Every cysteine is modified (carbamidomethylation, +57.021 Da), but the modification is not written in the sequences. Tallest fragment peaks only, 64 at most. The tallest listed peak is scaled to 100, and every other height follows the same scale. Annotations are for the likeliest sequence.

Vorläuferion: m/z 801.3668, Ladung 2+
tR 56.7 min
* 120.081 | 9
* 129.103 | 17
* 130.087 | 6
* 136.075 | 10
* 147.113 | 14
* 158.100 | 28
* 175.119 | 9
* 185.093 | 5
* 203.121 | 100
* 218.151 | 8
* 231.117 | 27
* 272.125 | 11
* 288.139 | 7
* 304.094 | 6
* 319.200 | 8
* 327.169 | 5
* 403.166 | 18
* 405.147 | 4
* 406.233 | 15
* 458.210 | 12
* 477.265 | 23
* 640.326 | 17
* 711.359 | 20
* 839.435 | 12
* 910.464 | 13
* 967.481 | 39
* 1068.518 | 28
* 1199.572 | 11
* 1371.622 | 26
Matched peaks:
mz,ion
147.113,y1
218.151,y2
319.200,y3
406.233,y4
477.265,y5
640.326,y6
711.359,y7
839.435,y8
910.464,y9
967.481,y10
1068.518,y11
1199.572,y12
1371.622,y14
231.117,b2
288.139,b3
403.166,b4
129.103,y1-H2O
130.087,y1-NH3
203.121,a2
272.125,internal-VGD
304.094,internal-GDM
405.147,internal-GDMT
136.075,Imm-Y
First choice: MVGDMTGAQAYASTAK, 0.99
Formula: C66H108N18O24S2 | Share of listed intensity explained: 86% | Order taken from the database: M1-V2

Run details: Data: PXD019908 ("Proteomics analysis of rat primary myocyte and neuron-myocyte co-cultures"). organism=Rattus norvegicus. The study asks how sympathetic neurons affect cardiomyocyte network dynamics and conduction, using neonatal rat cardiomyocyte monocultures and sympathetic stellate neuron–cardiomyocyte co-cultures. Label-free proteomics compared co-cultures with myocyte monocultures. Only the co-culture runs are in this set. Sample conditions: material: neonatal cardiomyocyte and sympathetic neuron co-culture cells; treatment: co-culture with sympathetic stellate neurons. Proteins were cut into peptides with trypsin. These spectra were measured on Q Exactive.